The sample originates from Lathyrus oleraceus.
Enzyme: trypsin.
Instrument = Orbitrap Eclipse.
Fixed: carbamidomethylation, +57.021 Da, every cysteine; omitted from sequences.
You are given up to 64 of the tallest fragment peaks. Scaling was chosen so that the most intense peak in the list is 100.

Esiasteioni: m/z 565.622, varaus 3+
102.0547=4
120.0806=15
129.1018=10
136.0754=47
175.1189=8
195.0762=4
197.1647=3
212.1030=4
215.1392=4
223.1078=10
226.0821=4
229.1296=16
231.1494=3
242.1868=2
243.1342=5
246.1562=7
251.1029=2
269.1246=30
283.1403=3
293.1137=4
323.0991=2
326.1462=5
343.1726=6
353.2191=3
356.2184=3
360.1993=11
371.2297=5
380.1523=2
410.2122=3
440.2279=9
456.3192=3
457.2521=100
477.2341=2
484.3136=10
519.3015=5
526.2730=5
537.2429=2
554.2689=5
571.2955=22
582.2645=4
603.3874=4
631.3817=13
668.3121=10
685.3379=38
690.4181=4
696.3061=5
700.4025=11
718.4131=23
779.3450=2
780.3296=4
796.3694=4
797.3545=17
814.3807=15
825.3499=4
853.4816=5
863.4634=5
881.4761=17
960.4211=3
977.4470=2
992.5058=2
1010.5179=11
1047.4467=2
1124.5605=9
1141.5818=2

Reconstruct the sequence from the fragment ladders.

Precursor at m/z 565.622 and 3+, hence neutral mass 1693.844 Da.

Here is the y series, read from the C-terminus and starting from water plus a proton (19.018):
y1 175.1189: +156.1011 = R
y2 246.1562: +71.0373 = A
y3 360.1993: +114.0431 = N
y4 457.2521: +97.0528 = P
y5 571.2955: +114.0434 = N
y6 685.3379: +114.0424 = N
y7 814.3807: +129.0428 = E
y8 977.4470: +163.0663 = Y
Final y -> MH+: 717.40 = a stretch that the mass alone does not identify

b ions: N-terminus first, starting mass one proton (1.007):
b2 242.1868: +241.1795 = possibly K + L/I
b3 371.2297: +129.0429 = E
b4 484.3136: +113.0839 = L/I
b5 631.3817: +147.0681 = F
b6 718.4131: +87.0314 = S
b7 881.4761: +163.0630 = Y
b8 1010.5179: +129.0418 = E
b9 1124.5605: +114.0426 = N

What the steps support is [241.1795 Da]ELFSYENNPNAR; they leave the rest open. L = Leu or Ile.

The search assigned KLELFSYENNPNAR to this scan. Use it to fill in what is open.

KL accounts for the 241.1795 gap (calc. 241.179).
Its calculated mass is 1693.842 Da, and the precursor gives 1693.844.

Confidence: almost certain, 99%
Peak annotations: 175.12 -> y1+, 246.16 -> y2+, 360.20 -> y3+, 457.25 -> y4+, 229.13 -> y4++, 571.30 -> y5+, 685.34 -> y6+, 343.17 -> y6++, 814.38 -> y7+, 977.45 -> y8+, 242.19 -> b2+, 371.23 -> b3+, 484.31 -> b4+, 631.38 -> b5+, 718.41 -> b6+, 881.48 -> b7+, 1010.52 -> b8+, 1124.56 -> b9+, 440.23 -> y4-NH3+, 554.27 -> y5-NH3+, 668.31 -> y6-NH3+, 796.37 -> y7-H2O+, 797.35 -> y7-NH3+, 960.42 -> y8-NH3+, 1047.45 -> y9-NH3+, 353.22 -> b3-H2O+, 700.40 -> b6-H2O+, 863.46 -> b7-H2O+, 992.51 -> b8-H2O+, 456.32 -> a4+, 603.39 -> a5+, 690.42 -> a6+, 853.48 -> a7+, 212.10 -> int. NP, 215.14 -> int. LE-CO, 223.11 -> int. SY-CO, 243.13 -> int. LE, 251.10 -> int. SY, 283.14 -> int. PNA, 293.11 -> int. YE, 326.15 -> int. NNP, 356.22 -> int. LEL, 477.23 -> int. ELFS, 102.05 -> immonium E, 120.08 -> immonium F, 136.08 -> immonium Y